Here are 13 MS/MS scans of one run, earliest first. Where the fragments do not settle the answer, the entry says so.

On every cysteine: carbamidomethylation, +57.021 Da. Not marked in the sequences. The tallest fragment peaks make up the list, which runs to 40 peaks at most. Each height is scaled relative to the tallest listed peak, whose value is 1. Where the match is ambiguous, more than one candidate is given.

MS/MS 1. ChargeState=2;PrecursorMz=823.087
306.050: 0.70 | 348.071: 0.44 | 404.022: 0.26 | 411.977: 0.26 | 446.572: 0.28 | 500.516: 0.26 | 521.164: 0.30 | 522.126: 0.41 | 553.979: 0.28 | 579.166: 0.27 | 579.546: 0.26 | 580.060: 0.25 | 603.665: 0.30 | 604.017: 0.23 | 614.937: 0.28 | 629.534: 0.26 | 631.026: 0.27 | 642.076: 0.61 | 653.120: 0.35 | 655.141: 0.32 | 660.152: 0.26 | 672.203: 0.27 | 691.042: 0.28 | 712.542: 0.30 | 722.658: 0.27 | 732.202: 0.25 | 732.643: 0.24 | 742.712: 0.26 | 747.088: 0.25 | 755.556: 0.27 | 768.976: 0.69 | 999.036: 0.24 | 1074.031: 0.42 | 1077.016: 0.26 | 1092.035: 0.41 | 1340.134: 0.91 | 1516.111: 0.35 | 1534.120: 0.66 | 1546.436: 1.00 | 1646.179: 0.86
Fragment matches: no assignments
Rank 1: none found
Measured neutral mass: 1644.159 Da

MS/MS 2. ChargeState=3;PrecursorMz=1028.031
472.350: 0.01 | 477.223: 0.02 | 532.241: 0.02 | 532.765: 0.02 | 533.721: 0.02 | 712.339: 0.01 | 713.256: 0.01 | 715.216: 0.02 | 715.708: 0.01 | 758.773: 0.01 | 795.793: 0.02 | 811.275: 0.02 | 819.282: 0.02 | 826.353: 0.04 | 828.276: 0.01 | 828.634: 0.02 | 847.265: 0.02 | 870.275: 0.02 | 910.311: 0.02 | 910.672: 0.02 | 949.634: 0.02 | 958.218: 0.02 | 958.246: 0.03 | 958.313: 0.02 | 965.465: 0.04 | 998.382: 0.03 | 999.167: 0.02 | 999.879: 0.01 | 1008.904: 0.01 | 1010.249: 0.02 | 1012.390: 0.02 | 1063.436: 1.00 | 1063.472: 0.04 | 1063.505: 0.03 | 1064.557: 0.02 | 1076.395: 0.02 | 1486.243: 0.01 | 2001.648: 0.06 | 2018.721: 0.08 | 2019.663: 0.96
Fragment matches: no assignments
Rank 1: no reliable match
Measured neutral mass: 3081.071 Da

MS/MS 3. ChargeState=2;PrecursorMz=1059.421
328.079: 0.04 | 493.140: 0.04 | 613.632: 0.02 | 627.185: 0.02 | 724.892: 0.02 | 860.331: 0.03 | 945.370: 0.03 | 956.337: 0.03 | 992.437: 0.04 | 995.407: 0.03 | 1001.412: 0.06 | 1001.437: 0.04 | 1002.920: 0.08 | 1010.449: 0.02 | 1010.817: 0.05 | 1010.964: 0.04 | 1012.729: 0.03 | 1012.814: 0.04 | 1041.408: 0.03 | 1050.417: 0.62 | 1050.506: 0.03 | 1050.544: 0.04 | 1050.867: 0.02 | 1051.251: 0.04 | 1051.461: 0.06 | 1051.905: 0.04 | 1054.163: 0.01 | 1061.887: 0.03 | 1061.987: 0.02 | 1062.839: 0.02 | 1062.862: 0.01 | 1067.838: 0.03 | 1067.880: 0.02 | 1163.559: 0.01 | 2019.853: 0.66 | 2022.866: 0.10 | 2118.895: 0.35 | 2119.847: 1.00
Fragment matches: no assignments
Rank 1: no reliable match
Measured neutral mass: 2116.827 Da

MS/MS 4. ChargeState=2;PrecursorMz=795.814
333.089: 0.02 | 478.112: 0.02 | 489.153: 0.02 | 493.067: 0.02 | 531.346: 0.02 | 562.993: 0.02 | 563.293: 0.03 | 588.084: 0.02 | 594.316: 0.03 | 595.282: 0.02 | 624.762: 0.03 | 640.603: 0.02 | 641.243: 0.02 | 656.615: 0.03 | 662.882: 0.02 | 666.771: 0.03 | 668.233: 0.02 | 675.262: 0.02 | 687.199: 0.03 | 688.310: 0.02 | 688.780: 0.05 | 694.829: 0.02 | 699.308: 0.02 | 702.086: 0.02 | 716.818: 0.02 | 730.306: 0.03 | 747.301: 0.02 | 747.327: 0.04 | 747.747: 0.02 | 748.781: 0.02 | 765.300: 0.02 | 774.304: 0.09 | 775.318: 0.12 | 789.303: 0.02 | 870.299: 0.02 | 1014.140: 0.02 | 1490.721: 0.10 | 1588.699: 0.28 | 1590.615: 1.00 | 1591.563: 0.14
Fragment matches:
* 666.771 = y12++
* 1590.615 = p
Rank 1: SGNYSGHS(+79.97)DGISSSR
Estimated confidence: 15%
Also possible: SGNYSGHSDGISS(+79.97)SR - 5%; SGNYSGHSDGIS(+79.97)SSR - 5%; SGNY(+79.97)SGHSDGISSSR - 5%
The site of the modification is ambiguous.
Measured neutral mass: 1589.613 Da

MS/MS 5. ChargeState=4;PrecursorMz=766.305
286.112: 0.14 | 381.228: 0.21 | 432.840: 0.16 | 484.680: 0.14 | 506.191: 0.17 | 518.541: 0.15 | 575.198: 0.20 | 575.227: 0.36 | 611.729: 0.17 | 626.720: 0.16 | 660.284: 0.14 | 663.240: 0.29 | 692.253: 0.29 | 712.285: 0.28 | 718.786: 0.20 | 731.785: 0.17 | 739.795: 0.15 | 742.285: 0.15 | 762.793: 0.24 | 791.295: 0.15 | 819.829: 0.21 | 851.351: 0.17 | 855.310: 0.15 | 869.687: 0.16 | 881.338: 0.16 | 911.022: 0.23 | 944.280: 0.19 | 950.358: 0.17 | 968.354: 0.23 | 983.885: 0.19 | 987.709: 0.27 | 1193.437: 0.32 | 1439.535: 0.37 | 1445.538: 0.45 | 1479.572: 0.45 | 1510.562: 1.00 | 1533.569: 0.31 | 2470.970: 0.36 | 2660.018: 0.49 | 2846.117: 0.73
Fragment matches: no assignments
Rank 1: unassigned
Measured neutral mass: 3061.191 Da

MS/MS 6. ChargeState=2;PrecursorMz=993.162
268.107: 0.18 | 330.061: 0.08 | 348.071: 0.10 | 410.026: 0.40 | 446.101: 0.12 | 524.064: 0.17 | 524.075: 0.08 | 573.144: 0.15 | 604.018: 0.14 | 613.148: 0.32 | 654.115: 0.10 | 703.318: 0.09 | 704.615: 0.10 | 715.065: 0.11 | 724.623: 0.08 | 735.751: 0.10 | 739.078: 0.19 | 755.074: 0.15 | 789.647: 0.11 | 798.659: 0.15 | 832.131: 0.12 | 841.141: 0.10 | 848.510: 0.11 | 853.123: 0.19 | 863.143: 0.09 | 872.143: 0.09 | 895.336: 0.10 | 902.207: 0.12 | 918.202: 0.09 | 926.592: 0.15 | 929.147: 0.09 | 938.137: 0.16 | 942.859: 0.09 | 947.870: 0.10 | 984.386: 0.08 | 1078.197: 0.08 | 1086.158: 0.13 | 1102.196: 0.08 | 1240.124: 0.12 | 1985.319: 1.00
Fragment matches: no assignments
Rank 1: no peptide assigned
Measured neutral mass: 1984.309 Da

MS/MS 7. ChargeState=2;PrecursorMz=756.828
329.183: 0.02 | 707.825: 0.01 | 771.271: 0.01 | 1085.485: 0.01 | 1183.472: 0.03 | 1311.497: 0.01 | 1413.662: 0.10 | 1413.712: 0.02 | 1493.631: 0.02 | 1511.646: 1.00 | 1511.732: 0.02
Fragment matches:
* 771.271 = b6
Rank 1: IEETMS(+79.97)VHDIMK
Estimated confidence: 25%
Also possible: IEET(+79.97)MSVHDIMK - 10%
The site of the modification is ambiguous.
Measured neutral mass: 1511.641 Da

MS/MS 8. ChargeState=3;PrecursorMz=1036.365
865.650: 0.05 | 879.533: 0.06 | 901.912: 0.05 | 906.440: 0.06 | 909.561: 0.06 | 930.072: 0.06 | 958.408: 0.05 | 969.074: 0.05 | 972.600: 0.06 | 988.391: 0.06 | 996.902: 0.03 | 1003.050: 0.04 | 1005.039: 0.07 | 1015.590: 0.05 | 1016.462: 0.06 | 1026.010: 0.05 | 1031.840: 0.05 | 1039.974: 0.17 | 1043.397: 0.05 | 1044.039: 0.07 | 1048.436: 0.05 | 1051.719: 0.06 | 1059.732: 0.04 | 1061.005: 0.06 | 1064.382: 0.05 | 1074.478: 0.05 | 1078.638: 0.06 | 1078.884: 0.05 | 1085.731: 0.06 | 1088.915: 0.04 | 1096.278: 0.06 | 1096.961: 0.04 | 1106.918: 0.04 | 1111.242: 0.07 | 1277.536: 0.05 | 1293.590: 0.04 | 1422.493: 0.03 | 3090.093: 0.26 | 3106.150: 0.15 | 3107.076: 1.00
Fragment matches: no assignments
Rank 1: no peptide assigned
Measured neutral mass: 3106.073 Da

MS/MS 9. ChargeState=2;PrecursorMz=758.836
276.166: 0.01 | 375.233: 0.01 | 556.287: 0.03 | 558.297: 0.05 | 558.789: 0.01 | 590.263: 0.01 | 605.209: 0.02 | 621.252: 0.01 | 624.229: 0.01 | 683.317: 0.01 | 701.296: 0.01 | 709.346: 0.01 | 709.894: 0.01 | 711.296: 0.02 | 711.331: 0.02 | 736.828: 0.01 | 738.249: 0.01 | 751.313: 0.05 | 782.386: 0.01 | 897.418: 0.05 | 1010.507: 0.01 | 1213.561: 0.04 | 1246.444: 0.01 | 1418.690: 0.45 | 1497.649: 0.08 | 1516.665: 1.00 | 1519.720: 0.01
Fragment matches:
* 276.166 = y2 +TR
* 375.233 = y3 +V
* 1213.561 = y10
* 621.252 = b11++
* 558.297 = y10-H3PO4++
* 1516.665 = p
Rank 1: TSDLRDEAS(+79.97)SVTR
Estimated confidence: 50%
Also possible: TSDLRDEASS(+79.97)VTR - 35%
The site of the modification is ambiguous.
Measured neutral mass: 1515.657 Da

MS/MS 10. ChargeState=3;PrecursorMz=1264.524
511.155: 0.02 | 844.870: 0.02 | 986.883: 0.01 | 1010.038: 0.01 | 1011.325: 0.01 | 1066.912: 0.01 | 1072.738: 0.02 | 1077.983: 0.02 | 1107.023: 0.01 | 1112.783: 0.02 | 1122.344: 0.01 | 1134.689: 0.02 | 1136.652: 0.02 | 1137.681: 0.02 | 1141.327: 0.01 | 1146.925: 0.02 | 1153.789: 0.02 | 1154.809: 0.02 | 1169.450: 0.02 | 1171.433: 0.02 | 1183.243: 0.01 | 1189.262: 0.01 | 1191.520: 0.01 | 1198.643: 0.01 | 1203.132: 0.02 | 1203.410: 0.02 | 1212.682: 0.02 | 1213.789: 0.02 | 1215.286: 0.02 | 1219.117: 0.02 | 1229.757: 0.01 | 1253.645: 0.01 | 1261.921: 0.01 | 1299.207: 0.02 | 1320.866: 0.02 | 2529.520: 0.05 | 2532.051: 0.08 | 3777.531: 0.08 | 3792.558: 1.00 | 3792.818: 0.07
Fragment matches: no assignments
Rank 1: not identified
Measured neutral mass: 3790.550 Da

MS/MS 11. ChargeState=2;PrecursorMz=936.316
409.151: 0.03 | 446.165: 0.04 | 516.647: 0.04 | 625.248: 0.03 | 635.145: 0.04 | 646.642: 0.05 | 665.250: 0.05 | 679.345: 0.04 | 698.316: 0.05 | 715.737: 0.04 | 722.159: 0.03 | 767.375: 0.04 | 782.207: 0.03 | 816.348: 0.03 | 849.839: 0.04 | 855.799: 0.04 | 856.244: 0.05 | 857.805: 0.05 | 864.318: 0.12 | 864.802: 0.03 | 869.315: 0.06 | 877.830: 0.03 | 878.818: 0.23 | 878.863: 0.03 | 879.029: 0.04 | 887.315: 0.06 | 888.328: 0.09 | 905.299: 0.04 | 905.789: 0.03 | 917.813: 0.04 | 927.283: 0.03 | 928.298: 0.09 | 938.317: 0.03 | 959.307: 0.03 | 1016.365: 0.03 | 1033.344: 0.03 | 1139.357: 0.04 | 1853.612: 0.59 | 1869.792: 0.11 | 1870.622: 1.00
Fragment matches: no assignments
Rank 1: no confident match
Measured neutral mass: 1870.617 Da

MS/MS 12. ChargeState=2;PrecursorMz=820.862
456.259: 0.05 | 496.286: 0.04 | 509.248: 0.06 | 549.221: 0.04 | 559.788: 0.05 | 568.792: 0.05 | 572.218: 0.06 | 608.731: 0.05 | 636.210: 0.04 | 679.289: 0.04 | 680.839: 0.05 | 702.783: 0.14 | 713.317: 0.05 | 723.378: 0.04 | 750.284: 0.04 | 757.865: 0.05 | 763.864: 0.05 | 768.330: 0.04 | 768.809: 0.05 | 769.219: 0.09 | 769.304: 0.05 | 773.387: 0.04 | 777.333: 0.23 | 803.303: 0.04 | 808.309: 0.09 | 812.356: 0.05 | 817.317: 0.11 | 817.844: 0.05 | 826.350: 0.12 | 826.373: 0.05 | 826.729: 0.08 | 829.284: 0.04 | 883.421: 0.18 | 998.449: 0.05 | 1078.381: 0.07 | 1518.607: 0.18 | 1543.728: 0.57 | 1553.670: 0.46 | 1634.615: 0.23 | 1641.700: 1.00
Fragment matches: no assignments
Rank 1: no peptide assigned
Measured neutral mass: 1639.709 Da

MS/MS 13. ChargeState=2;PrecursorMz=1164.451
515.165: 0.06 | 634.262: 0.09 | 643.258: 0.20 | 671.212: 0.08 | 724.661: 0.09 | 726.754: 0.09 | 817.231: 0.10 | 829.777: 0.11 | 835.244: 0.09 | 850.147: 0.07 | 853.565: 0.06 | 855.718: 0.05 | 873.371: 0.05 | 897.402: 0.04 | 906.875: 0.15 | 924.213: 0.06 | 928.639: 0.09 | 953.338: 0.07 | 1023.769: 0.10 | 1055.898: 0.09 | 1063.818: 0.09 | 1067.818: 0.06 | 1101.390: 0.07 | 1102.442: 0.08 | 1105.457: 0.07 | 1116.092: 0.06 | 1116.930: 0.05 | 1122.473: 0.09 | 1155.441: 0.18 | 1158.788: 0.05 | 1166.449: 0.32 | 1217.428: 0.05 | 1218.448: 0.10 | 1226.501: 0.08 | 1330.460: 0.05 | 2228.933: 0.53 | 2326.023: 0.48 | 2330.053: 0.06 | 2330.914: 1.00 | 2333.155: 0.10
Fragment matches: no assignments
Rank 1: none found
Measured neutral mass: 2326.887 Da

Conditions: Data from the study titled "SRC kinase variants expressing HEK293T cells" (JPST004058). The biological source of the sample is Homo sapiens. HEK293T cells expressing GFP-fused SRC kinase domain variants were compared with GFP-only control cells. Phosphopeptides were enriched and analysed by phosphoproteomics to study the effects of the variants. The sample: strain: HEK293T; material: cell lysate; extract: TiO2 phosphopeptide enrichment. The digest was prepared with trypsin.